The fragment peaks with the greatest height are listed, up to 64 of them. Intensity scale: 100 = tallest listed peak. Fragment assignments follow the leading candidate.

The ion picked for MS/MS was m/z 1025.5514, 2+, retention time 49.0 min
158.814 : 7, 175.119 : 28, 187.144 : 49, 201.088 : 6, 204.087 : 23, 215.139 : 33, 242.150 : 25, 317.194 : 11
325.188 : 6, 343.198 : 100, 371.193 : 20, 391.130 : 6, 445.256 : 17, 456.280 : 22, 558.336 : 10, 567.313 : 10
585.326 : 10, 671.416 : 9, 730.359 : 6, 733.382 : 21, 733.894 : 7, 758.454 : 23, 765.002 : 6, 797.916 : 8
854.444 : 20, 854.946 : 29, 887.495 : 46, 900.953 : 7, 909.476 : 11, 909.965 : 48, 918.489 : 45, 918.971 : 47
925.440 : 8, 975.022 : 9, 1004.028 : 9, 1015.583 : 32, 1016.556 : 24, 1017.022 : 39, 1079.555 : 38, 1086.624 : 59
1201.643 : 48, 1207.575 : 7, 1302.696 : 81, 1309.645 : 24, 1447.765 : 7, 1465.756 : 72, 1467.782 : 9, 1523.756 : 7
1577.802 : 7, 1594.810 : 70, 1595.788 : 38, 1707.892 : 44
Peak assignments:
- 175.119: y1
- 317.194: y3
- 445.256: y4
- 558.336: y5
- 671.416: y6
- 758.454: y7
- 887.495: y8
- 1015.583: y9
- 1086.624: y10
- 1201.643: y11
- 1302.696: y12
- 1465.756: y13
- 733.382: y13²⁺
- 1594.810: y14
- 797.916: y14²⁺
- 1707.892: y15
- 854.444: y15²⁺
- 918.489: y16²⁺
- 975.022: y17²⁺
- 215.139: b2
- 343.198: b3
- 456.280: b4
- 585.326: b5
- 1447.765: y13-H2O
- 1577.802: y14-NH3
- 909.476: y16-H2O²⁺
- 909.965: y16-NH3²⁺
- 325.188: b3-H2O
- 567.313: b5-H2O
- 187.144: a2
- 1016.556: p-H2O²⁺
- 1017.022: p-NH3²⁺
- 242.150: int IQ
- 371.193: int QLE
- 854.946: y15²⁺ isotope
Top candidate: TIQLEYTDAKESLLQAAR [highly likely]
Modified residues: none; Calculated mass: 2049.0742 Da; Precursor error: +6.8 ppm

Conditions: The peptides come from proteins digested with trypsin. MS instrument: Q Exactive HF.